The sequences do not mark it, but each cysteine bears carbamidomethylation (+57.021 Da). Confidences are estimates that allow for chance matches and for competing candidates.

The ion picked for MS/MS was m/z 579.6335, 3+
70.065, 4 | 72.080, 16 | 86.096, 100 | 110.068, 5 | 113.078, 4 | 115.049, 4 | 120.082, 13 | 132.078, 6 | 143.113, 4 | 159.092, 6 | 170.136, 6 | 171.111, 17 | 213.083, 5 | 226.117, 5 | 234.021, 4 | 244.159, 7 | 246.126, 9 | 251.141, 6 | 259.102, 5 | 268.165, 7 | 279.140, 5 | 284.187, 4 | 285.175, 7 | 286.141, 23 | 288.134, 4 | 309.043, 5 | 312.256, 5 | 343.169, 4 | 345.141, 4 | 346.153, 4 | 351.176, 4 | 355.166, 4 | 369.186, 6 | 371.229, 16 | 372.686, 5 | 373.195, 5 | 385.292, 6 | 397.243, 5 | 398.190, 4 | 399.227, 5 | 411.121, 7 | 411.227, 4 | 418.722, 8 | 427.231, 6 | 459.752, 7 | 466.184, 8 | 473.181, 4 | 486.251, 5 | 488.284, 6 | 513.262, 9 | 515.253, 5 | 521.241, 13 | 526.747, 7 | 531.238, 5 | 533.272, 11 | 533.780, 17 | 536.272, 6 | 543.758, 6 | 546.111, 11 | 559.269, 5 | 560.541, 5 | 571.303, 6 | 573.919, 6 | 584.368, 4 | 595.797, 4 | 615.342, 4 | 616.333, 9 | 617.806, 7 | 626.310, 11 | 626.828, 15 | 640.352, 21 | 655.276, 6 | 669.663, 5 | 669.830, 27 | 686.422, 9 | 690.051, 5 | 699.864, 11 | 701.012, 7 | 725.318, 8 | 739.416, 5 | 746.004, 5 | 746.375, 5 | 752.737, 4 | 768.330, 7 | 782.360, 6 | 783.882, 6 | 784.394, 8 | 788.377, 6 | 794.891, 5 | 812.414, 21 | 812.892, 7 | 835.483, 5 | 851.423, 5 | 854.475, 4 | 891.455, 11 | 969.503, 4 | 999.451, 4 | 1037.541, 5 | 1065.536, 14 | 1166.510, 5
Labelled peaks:
- immonium P, 70.07
- immonium V, 72.08
- immonium L/I, 86.10
- immonium H, 110.07
- immonium W, 159.09
- b2, 171.11
- b3, 286.14
- b4, 399.23
- y7-NH3^2+, 418.72
- y7^2+, 427.23
- b5, 486.25
- y9^2+, 533.27
- y10-NH3^2+, 617.81
- y10^2+, 626.31
- y5, 640.35
- y11^2+, 669.83
- y6, 739.42
- y13^2+, 783.88
- y9, 1065.54
Putative IDs:
- LGDISWPDNVGWIHK, 0.99
Chemical formula: C81H117N21O22
Theoretical neutral mass: 1735.8682 Da
Error: +6.0 ppm
Share of listed intensity explained: 36%

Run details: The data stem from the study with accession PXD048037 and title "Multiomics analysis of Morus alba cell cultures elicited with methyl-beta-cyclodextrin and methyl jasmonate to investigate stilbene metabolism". The specimen is from Morus alba. Morus alba cell suspension cultures were elicited with methyl-beta-cyclodextrin plus methyl jasmonate to study stilbene biosynthesis. Elicited and control cultures were sampled over a time course, and label-free proteomics was run at 24, 48 and 72 hours alongside RNA-seq used to reannotate the genome. Conditions of this sample: material: suspension culture cells; extract: total protein, phenol extraction, tryptic digest. Proteolysis: trypsin. Precursors were fragmented using CID; instrument: 6550 iFunnel Q-TOF LC/MS.